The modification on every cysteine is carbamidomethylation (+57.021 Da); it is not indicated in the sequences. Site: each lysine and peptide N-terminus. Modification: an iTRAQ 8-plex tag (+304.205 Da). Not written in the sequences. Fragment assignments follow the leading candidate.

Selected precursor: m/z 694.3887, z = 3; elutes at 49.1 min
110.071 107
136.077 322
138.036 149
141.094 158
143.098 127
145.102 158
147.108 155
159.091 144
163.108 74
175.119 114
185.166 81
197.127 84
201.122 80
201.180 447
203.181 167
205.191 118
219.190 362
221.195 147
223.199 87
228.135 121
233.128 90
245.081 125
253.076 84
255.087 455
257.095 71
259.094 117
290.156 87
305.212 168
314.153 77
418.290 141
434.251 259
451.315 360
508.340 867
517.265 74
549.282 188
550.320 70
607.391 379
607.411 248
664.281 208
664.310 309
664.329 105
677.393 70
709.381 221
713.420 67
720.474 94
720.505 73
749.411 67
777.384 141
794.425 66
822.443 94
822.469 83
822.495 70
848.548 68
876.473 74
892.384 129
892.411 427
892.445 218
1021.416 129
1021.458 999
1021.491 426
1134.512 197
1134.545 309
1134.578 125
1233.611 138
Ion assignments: 451.315 y1 +K, 508.340 y2 +G, 607.411 y3 +V, 720.505 y4 +L, 848.548 y5 +Q, 434.251 b1 +E, 549.282 b2 +D, 664.310 b3 +D, 777.384 b4 +L, 892.411 b5 +N[+0.9840], 1021.458 b6 +E, 1134.545 b7 +I, 1233.611 b8 +V, 305.212 intact tag
Leading candidate: EDDLN[+0.9840]EIVQLVGK (confident, 99%)
Calculated monoisotopic mass: 2080.1513 Da; Explained intensity: 38%; Cleavages seen: 12 of 12; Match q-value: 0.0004; Neutral mass: 2080.144 Da

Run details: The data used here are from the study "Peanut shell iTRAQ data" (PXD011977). The sample material stems from Arachis hypogaea. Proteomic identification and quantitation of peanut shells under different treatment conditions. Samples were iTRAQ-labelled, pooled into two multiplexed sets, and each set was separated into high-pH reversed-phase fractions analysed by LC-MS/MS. Sample conditions: run type: fraction series; material: shell; extract: high-pH reversed-phase peptide fraction; itraq channels: mixed treatment conditions. Enzymatic digestion was performed using trypsin. The mass spectrometer was TripleTOF 5600.